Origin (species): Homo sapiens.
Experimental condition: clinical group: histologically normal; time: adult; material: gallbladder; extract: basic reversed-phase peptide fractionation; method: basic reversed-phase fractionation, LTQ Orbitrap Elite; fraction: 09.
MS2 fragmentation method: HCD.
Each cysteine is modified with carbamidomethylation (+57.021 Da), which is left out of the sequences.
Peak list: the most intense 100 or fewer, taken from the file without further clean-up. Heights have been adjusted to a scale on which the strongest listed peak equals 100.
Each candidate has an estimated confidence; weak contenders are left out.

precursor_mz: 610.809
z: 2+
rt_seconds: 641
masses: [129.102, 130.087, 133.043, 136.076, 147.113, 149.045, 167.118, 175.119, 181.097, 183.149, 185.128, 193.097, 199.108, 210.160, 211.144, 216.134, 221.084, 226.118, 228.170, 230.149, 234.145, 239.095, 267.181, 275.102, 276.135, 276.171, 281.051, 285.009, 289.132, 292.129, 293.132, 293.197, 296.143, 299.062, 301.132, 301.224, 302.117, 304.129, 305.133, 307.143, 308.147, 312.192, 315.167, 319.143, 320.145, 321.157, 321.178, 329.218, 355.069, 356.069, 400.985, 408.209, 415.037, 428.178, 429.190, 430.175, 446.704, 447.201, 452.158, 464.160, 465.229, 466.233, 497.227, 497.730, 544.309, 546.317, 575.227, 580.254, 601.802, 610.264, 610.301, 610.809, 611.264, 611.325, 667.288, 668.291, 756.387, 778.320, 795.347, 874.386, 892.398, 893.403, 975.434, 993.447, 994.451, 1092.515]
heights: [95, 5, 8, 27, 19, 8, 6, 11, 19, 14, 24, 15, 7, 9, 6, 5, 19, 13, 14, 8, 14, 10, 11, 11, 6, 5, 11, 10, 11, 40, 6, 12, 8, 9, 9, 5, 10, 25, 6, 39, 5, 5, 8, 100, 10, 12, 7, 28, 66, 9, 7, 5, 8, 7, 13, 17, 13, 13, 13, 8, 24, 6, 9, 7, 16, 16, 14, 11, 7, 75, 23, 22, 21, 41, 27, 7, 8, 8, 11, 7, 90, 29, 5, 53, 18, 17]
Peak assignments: y1-H2O+ (129.102); y9+ (892.398); y10+ (993.447); y9+ 13C (893.403); b3+ (329.218); y7+ (667.288); y5+ (465.229); precursor++ (610.809); y1+ (147.113); y10+ 13C (994.451); y11+ (1092.515); b2+ (228.170); y2+ (234.145); y9++ (446.704); y9++ 13C (447.201); y8+ (795.347); y6+ (580.254); y10++ (497.227); b2-H2O+ (210.160); y8-NH3+ (778.320); b7+ (756.387); y3+ (321.178); precursor-H2O++ (601.802); y7+ 13C (668.291); y9-H2O+ (874.386); y10++ 13C (497.730); internal PQSD (428.178); b2-NH3+ (211.144); y5+ 13C (466.233); a3+ (301.224); y10-H2O+ (975.434); y2-H2O+ (216.134); y1-NH3+ (130.087); b3-NH3+ (312.192); y4+ (408.209)
What it could be:
* KVTPQSDGSSSK (very strong, 99%)
Mods: none
Calculated mass: 1219.6044 Da
Explained intensity: 41%
Bonds covered: 11 of 11
Organism: Homo sapiens
Precursor neutral mass: 1219.603 Da